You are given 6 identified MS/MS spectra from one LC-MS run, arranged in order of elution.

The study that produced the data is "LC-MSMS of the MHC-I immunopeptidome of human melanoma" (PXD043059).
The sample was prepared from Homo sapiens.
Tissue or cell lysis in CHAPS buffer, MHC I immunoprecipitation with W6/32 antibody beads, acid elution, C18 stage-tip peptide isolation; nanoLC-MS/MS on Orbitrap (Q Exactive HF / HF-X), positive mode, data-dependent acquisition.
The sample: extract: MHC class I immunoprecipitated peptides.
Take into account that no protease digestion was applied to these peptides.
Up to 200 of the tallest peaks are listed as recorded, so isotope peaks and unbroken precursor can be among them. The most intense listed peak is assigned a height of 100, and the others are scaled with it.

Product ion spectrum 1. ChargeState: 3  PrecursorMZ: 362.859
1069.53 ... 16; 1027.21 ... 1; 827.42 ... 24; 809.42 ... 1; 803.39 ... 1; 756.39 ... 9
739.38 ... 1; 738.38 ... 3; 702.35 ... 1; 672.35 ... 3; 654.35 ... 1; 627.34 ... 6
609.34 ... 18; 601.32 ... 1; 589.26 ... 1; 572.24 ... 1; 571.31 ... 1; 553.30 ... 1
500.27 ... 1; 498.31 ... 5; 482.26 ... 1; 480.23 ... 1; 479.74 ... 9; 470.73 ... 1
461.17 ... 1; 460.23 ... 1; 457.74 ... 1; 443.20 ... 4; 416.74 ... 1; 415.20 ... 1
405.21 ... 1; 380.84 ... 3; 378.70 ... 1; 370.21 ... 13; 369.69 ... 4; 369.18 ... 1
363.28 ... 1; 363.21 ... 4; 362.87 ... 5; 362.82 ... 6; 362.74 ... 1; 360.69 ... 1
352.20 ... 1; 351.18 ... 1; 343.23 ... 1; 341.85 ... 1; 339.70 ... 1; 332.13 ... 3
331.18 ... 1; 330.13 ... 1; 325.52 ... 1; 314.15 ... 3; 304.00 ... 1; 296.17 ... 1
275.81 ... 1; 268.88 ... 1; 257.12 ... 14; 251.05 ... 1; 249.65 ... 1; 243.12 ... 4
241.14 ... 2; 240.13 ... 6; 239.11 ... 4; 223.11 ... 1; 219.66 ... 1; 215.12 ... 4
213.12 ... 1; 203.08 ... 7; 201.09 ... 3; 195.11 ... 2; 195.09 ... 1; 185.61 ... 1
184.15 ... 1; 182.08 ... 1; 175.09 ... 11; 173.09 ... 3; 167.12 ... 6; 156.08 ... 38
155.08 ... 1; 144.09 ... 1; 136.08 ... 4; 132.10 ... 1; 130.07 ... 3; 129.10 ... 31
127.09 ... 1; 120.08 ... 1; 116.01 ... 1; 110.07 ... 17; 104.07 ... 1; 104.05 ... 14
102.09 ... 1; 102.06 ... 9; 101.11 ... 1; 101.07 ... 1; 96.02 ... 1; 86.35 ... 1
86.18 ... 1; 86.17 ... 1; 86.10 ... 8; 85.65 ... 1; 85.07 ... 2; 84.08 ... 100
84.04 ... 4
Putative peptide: KMAEEKLTH - 99%
Fragment ions:
- imm(E-H2O), 84.04
- imm(K-NH3), 84.08
- imm(L/I), 86.10
- a1, 101.11
- imm(E), 102.06
- imm(M), 104.05
- imm(H), 110.07
- y1, 156.08
- int(AE-CO), 173.09
- int(MA-CO), 175.09
- y3++, 185.61
- int(AE), 201.09
- int(MA), 203.08
- y2-H2O, 239.11
- y4-NH3++, 241.14
- b2-NH3, 243.12
- y4++, 249.65
- y2, 257.12
- b3-NH3, 314.15
- int(AEE), 330.13
- b3, 331.18
- int(MAE), 332.13
- int(KLT), 343.23
- y3-H2O, 352.20
- y6-H2O++, 369.69
- y3, 370.21
- y6++, 378.70
- y7-H2O++, 405.21
- b4-NH3, 443.20
- b4, 460.23
- int(MAEE), 461.17
- y8-H2O++, 470.73
- y8++, 479.74
- y4, 498.31
- int(EEKL), 500.27
- b5-NH3, 572.24
- b5, 589.26
- y5-H2O, 609.34
- y5, 627.34
- y6-H2O, 738.38
- y6, 756.39
- y7-H2O, 809.42
- y7, 827.42

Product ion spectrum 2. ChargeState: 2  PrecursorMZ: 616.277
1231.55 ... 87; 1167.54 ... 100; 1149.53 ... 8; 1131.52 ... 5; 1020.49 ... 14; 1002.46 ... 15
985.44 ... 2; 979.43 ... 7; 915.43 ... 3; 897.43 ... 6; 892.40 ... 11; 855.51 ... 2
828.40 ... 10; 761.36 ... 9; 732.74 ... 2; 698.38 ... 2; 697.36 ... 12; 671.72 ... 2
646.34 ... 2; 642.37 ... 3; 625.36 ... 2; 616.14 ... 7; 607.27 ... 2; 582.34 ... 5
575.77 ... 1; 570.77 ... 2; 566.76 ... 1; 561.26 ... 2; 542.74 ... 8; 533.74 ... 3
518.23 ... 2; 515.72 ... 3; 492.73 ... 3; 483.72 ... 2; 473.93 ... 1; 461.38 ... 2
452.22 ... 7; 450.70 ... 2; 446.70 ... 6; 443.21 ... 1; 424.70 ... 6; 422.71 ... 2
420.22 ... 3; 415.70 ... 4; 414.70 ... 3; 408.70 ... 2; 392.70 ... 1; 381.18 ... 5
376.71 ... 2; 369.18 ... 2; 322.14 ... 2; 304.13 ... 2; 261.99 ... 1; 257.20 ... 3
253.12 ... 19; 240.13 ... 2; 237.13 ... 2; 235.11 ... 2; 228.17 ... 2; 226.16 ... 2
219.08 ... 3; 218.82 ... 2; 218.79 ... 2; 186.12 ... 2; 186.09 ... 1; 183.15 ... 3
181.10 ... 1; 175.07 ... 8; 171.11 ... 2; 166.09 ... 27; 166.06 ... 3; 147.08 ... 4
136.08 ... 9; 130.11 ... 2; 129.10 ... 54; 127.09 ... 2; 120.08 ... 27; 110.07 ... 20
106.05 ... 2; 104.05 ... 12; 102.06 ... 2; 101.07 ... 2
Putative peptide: VM(ox)RDKDMSSF - 99%
Fragment ions:
- imm(M), 104.05
- imm(F), 120.08
- y1, 166.09
- y2-H2O, 235.11
- y2, 253.12
- y3-H2O, 322.14
- b6++, 381.18
- b7++, 446.70
- b4, 518.23
- b9++, 533.74
- b5-CH4SO, 582.34
- prec-H2O++, 607.27
- b5, 646.34
- b6-CH4SO, 697.36
- b6, 761.36
- b7-CH4SO, 828.40
- b7, 892.40
- b8-CH4SO, 915.43
- b8, 979.43
- y8, 985.44
- prec, 1231.55

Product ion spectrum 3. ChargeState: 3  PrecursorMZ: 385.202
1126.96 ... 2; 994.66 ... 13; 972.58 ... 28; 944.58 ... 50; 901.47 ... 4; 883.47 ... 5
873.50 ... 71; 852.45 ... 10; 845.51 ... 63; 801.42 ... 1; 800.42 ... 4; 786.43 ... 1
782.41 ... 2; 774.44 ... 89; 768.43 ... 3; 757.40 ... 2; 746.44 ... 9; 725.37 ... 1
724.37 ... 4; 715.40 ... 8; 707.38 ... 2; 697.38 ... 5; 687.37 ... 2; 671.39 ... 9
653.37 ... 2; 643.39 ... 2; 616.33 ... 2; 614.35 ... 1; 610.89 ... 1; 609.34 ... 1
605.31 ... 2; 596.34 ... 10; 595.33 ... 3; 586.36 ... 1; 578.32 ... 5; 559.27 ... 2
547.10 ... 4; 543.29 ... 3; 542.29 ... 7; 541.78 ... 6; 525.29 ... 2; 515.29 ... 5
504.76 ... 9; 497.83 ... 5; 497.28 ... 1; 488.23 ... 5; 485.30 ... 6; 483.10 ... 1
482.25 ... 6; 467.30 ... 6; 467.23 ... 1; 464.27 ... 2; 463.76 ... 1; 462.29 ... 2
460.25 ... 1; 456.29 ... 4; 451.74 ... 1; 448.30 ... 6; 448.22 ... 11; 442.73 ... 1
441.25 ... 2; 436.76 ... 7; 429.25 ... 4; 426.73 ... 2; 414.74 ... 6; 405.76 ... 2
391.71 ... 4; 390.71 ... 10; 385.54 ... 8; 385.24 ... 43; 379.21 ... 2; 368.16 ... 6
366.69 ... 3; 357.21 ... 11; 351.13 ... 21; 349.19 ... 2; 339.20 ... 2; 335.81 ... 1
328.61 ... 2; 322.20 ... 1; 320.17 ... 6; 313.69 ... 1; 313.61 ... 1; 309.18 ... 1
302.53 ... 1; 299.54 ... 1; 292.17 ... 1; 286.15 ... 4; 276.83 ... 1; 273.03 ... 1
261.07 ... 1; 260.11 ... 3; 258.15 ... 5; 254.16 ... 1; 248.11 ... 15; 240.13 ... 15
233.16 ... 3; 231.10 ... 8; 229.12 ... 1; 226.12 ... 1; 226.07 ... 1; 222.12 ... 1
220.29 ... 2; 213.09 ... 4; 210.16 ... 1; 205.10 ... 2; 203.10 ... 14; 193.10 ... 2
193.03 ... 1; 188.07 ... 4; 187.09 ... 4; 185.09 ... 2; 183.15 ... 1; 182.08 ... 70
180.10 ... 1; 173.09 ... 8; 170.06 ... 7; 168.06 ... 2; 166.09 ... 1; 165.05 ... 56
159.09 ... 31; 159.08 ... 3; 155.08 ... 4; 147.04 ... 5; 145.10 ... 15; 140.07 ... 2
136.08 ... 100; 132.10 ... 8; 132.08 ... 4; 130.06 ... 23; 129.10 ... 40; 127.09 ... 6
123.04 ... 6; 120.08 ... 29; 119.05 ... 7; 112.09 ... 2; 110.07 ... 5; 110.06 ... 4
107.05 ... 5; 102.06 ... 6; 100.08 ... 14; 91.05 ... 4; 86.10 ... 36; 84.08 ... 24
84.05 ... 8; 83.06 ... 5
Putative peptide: ATEKEKVWY - 99%
Fragment ions:
- imm(E-H2O), 84.05
- imm(K-NH3), 84.08
- imm(E), 102.06
- imm(Y), 136.08
- a2, 145.10
- b2-H2O, 155.08
- imm(W), 159.09
- b2, 173.09
- y1, 182.08
- int(EKV-H2O), 339.20
- int(EKV), 357.21
- y2, 368.16
- y6++, 426.73
- y3, 467.23
- y7-H2O++, 482.25
- int(TEKE), 488.23
- y8++, 541.78
- int(EKVW), 543.29
- b5, 559.27
- y4, 595.33
- b6, 687.37
- y5, 724.37
- y5 isotope, 725.37
- b7-H2O, 768.43
- b7, 786.43
- y6, 852.45

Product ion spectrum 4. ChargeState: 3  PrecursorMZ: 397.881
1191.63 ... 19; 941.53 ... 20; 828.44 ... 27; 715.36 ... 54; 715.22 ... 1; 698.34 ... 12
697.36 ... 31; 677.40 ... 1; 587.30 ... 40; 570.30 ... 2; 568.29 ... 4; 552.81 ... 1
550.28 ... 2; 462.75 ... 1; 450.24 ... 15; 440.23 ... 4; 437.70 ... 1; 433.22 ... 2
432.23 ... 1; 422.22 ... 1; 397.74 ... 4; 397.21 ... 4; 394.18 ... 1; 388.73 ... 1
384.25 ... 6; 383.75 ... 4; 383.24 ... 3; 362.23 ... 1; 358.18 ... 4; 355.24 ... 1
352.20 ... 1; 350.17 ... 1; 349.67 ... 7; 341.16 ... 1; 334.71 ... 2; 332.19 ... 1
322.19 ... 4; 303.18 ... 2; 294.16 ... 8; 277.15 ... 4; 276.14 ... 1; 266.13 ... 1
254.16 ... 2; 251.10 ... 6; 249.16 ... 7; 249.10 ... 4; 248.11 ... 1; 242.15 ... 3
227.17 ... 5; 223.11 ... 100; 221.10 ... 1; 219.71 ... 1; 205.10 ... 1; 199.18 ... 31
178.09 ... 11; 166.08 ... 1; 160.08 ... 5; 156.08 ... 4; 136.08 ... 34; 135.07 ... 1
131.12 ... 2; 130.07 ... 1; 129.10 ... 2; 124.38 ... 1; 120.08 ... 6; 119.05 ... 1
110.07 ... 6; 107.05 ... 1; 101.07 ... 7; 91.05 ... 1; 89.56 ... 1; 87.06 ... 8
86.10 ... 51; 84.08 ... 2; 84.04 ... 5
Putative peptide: SYLIQHQRF - 99%
Fragment ions:
- imm(Q-NH3), 84.04
- imm(L/I), 86.10
- imm(Q), 101.07
- imm(H), 110.07
- imm(F), 120.08
- imm(Y), 136.08
- y1, 166.08
- int(LI-CO), 199.18
- a2, 223.11
- int(LI), 227.17
- int(IQ), 242.15
- int(YL-CO), 249.16
- b2, 251.10
- int(QH), 266.13
- int(YL), 277.15
- y4++, 294.16
- y2, 322.19
- y5-NH3++, 349.67
- y5-NH3++ isotope, 350.17
- int(LIQ), 355.24
- y5++, 358.18
- int(QHQ), 394.18
- int(HQR), 422.22
- y3-H2O, 432.23
- y3-NH3, 433.22
- y3, 450.24
- y7-NH3++, 462.75
- int(QHQR), 550.28
- y4, 587.30
- y5-NH3, 698.34
- y5, 715.36
- y6, 828.44
- y7, 941.53
- prec, 1191.63

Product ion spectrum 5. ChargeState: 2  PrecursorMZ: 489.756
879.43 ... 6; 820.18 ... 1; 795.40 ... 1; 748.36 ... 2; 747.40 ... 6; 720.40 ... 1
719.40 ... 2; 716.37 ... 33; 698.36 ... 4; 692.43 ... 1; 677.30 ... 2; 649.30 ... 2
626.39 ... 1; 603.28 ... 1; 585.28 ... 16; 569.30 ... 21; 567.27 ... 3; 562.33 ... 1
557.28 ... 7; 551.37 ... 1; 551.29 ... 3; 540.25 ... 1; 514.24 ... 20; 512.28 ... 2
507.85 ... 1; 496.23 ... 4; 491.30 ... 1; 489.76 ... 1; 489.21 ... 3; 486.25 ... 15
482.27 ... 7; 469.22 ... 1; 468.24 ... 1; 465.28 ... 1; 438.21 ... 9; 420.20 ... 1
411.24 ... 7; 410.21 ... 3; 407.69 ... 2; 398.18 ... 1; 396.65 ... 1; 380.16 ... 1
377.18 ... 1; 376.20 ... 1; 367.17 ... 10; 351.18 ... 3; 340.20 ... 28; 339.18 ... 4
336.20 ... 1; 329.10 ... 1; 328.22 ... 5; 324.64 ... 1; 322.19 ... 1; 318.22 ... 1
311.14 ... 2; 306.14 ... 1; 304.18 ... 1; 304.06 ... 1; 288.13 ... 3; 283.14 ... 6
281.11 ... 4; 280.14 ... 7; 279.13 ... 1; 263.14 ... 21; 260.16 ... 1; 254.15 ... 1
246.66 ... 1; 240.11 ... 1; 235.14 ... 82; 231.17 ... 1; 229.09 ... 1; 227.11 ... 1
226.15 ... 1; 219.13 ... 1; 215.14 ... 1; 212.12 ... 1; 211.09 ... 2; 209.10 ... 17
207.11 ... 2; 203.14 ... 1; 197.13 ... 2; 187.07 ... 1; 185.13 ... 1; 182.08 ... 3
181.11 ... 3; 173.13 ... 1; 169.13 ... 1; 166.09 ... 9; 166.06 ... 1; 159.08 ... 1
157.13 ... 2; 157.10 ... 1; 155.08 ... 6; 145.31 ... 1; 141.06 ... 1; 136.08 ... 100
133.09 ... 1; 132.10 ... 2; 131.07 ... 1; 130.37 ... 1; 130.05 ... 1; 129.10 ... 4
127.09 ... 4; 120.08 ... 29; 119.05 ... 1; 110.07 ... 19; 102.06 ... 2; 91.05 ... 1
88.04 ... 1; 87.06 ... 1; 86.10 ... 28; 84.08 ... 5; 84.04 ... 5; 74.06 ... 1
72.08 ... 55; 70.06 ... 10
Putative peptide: VYFSAAHAL - 99%
Fragment ions:
- imm(V), 72.08
- imm(L/I), 86.10
- imm(H), 110.07
- imm(F), 120.08
- y1, 132.10
- imm(Y), 136.08
- int(SA-H2O), 141.06
- int(SA), 159.08
- int(AH-CO), 181.11
- y2-H2O, 185.13
- y2, 203.14
- int(AH), 209.10
- a2, 235.14
- b2, 263.14
- int(AAH), 280.14
- int(YF-CO), 283.14
- int(FSA-H2O), 288.13
- int(FSA), 306.14
- int(YF), 311.14
- y3-H2O, 322.19
- y3, 340.20
- int(AAHA), 351.18
- int(SAAH), 367.17
- int(FSAA), 377.18
- b3, 410.21
- y4, 411.24
- y5, 482.27
- prec++, 489.76
- y6-H2O, 551.29
- y6, 569.30
- y7-H2O, 698.36
- y7, 716.37
- y8, 879.43

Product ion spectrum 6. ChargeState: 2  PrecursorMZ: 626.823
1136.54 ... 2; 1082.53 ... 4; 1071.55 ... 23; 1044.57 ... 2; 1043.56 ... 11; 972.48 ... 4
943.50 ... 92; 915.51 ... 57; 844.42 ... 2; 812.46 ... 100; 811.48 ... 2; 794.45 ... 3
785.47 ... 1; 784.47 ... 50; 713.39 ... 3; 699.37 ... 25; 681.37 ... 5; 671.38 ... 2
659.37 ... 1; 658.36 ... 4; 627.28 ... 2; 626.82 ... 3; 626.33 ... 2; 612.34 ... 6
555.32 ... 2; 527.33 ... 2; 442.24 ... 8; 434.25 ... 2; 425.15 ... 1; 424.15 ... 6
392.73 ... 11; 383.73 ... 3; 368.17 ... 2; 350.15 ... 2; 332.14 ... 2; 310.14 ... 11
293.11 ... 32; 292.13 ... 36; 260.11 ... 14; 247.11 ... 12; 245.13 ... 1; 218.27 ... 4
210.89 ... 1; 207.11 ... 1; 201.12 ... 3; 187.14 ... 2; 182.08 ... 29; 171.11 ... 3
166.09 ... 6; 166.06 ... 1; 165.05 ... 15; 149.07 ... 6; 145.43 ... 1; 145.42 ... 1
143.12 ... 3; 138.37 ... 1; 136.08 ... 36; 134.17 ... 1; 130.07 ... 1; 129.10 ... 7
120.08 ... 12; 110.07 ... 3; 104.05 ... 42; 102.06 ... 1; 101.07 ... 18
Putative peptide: VADRLGSLMQY - 99%
Fragment ions:
- imm(M), 104.05
- imm(Y), 136.08
- a2, 143.12
- b2, 171.11
- y1, 182.08
- int(SL), 201.12
- int(LM), 245.13
- int(MQ), 260.11
- y2-H2O, 292.13
- y2-NH3, 293.11
- y2, 310.14
- y3-NH3, 424.15
- b4, 442.24
- a5, 527.33
- b5, 555.32
- b6, 612.34
- prec++, 626.82
- a7, 671.38
- b7-H2O, 681.37
- b7, 699.37
- a8, 784.47
- a8 isotope, 785.47
- b8-H2O, 794.45
- b8, 812.46
- a9, 915.51
- b9, 943.50
- a10, 1043.56
- b10, 1071.55
- y9, 1082.53
- y10-NH3, 1136.54